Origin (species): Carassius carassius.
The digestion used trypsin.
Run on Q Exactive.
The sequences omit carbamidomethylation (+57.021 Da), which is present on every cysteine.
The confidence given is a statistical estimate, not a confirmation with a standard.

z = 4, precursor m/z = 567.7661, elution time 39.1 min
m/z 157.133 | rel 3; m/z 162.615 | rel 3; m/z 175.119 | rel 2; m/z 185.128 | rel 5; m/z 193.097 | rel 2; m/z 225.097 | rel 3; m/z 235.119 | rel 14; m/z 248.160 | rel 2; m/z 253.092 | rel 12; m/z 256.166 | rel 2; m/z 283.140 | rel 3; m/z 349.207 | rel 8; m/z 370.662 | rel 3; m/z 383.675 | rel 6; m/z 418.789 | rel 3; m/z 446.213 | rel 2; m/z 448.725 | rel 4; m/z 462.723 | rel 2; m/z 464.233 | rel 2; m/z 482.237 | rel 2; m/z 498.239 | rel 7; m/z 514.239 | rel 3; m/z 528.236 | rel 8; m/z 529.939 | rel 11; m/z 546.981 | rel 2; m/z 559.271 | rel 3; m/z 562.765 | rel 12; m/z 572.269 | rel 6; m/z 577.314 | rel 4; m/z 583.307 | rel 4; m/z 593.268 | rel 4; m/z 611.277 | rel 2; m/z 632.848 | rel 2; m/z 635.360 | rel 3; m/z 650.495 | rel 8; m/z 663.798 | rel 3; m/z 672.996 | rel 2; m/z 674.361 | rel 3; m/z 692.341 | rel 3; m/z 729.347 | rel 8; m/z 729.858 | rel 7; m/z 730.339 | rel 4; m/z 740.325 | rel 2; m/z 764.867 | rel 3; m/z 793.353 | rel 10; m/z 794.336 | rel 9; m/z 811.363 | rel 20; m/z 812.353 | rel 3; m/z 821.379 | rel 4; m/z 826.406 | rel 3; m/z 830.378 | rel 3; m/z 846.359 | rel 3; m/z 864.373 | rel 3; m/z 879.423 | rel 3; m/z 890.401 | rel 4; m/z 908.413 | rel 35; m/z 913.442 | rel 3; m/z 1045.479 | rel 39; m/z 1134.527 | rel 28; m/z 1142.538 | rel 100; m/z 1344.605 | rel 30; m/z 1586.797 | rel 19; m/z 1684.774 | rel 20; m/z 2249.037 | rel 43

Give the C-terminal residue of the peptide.
K, lysine.

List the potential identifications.
DHKTEEALAMPHSEDLDTTK
Confidence: 99%

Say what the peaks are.
248.160 (y2) | 349.207 (y3) | 464.233 (y4) | 577.314 (y5) | 692.341 (y6) | 821.379 (y7) | 908.413 (y8) | 1045.479 (y9) | 1142.538 (y10) | 1344.605 (y12) | 729.347 (y13^2) | 764.867 (y14^2) | 253.092 (b2) | 482.237 (b4) | 611.277 (b5) | 740.325 (b6) | 370.662 (b6^2) | 811.363 (b7) | 462.723 (b8^2) | 498.239 (b9^2) | 846.359 (b15^2) | 890.401 (y8-H2O) | 514.239 (y9-H2O^2) | 562.765 (y10-H2O^2) | 663.798 (y12-H2O^2) | 593.268 (b5-H2O) | 793.353 (b7-H2O) | 794.336 (b7-NH3) | 225.097 (a2) | 1134.527 (precursor^2) | 157.133 (int(AL-CO)) | 185.128 (int(AL)) | 235.119 (int(PH)) | 256.166 (int(ALA))

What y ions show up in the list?
y2, y3, y4, y5, y6, y7, y8, y9, y10, y12, y13 and y14.

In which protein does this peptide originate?
Microtubule-associated protein 1B-like isoform X1 (LOC113066880, A0A6P6ME03, Carassius auratus), residues 2557 to 2576.

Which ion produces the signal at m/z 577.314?
Ion: y5. m/z: 577.314. Corresponds to the last 5 residues (LDTTK), charge 1+.

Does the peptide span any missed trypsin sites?
1; cleavage was missed after K3.